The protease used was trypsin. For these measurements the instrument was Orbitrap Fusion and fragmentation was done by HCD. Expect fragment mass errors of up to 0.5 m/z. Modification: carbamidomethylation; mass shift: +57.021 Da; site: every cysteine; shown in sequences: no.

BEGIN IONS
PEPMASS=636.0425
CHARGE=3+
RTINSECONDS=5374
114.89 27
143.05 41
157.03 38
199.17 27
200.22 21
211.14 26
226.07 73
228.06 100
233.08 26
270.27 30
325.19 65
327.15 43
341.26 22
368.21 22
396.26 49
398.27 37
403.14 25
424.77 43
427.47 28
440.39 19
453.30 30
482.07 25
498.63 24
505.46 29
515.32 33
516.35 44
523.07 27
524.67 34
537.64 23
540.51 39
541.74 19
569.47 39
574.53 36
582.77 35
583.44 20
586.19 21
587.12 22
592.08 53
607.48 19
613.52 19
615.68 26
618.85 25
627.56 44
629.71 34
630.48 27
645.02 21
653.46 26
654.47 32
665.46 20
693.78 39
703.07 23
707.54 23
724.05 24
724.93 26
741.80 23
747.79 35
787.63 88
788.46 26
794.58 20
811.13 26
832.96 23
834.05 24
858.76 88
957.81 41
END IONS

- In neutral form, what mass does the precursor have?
  Take the m/z, subtract 1.00728, multiply what remains by 3, and you get 1905.106 Da.

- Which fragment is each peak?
  y4 516.35, y5 +I 629.71, y7 +GT 787.63, y8 +A 858.76, y9 +V 957.81, y11(2+) +PQ 592.08, y12(2+) +A 627.56, b5 540.51, b6 +I 653.46, y2-H2O 270.27, b7-NH3 707.54, y7 iso1 788.46

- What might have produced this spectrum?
  VQVVNIAPQVAGTIVELR
Certainty: high, 99%

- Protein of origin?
  Putative efflux pump component (TK0001_0447, A0A2N9AI69), residues 85 to 102; it is shared, with other genes numbering 1.